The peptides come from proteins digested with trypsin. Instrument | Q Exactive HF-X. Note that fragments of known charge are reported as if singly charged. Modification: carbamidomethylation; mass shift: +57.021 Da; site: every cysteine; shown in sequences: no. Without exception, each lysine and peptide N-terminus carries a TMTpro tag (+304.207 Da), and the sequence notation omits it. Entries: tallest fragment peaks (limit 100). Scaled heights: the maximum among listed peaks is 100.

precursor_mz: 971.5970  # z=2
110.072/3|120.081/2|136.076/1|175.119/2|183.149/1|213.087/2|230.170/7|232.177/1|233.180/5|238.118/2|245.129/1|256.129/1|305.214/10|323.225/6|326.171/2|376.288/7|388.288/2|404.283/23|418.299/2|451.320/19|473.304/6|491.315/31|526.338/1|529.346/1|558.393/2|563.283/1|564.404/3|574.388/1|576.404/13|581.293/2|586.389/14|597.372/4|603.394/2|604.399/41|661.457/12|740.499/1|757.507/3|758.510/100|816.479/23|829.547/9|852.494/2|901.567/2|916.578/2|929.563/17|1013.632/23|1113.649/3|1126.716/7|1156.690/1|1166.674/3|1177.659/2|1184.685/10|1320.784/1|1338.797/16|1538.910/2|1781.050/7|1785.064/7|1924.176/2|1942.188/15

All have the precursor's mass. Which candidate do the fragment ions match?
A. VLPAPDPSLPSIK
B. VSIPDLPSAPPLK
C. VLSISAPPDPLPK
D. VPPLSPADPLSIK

B
Number of matched b and y ions: 4 for A, 17 for B, 8 for C and 4 for D.

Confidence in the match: almost certain, 99%
Matched peaks: 451.320 (y1), 564.404 (y2), 661.457 (y3), 758.510 (y4), 829.547 (y5), 916.578 (y6), 1013.632 (y7), 1126.716 (y8), 1338.797 (y10), 1538.910 (y12), 404.283 (b1), 491.315 (b2), 604.399 (b3), 816.479 (b5), 929.563 (b6), 1113.649 (b8), 1184.685 (b9), 740.499 (y4-H2O), 1320.784 (y10-H2O), 473.304 (b2-H2O), 586.389 (b3-H2O), 1166.674 (b9-H2O), 376.288 (a1), 576.404 (a3), 901.567 (a6), 1156.690 (a9), 1942.188 (parent), 213.087 (int(PD)), 238.118 (int(PSA-H2O)), 256.129 (int(PSA)), 326.171 (int(IPD)), 581.293 (int(PDLPSA)), 305.214 (cleaved tag)